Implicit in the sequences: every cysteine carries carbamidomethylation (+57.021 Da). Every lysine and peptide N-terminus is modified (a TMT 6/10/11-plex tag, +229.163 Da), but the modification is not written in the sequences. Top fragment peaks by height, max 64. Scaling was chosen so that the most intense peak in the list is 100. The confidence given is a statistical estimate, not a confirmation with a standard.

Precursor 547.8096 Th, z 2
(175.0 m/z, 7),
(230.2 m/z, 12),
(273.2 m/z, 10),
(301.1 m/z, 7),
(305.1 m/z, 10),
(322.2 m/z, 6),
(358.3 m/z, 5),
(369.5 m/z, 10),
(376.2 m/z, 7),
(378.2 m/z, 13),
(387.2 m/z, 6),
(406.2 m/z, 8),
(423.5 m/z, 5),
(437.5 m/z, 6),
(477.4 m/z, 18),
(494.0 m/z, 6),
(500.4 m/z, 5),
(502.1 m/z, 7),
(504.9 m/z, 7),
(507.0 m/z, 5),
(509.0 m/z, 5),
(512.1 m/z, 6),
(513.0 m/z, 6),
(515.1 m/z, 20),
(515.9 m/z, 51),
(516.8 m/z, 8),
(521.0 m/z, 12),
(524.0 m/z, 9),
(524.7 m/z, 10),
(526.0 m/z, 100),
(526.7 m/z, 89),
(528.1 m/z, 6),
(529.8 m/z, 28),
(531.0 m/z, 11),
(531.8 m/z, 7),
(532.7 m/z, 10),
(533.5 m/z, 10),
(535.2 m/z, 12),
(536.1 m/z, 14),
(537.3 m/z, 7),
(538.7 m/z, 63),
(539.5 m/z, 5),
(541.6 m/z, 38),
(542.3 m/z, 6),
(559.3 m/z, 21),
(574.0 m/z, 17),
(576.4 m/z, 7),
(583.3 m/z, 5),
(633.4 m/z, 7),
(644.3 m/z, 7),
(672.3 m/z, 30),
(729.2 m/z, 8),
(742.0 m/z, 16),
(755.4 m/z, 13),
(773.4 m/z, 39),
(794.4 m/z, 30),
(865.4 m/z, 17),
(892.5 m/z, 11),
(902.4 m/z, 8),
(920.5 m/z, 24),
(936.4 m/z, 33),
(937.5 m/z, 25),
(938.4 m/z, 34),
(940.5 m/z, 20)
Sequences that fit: {"AGSNITFR": "almost certain"}
Calculated monoisotopic mass: 1093.6083 Da
Mass error: -3.3 ppm
Bonds covered: 5 of 7
Measured neutral mass: 1093.605 Da
Specificity: one end was not made by the enzyme
Residues the ladder does not order: G2-N4
Matched peaks: y1 = 175.0, y2 = 322.2, y4 = 536.1, y7 = 794.4, b1 = 301.1, b4 = 559.3, b5 = 672.3, b6 = 773.4, b7 = 920.5, y2-NH3 = 305.1, y3-NH3 = 406.2, b4-NH3 = 542.3, b6-H2O = 755.4, b7-H2O = 902.4, a1 = 273.2, a5 = 644.3, a7 = 892.5, p-H2O(2+) = 538.7

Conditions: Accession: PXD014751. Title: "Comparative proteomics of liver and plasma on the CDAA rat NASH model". The sample was taken from Rattus norvegicus. Sample details: strain: Han Wistar (RjHan:WI); time: 12 weeks on diet; diet: CDAA and CSAA animals mixed in one TMT plex. Proteins were proteolysed with trypsin. Fragmentation was carried out by CID, with Orbitrap Fusion Lumos as the instrument. The fragment scans are low resolution (about ±0.5 m/z).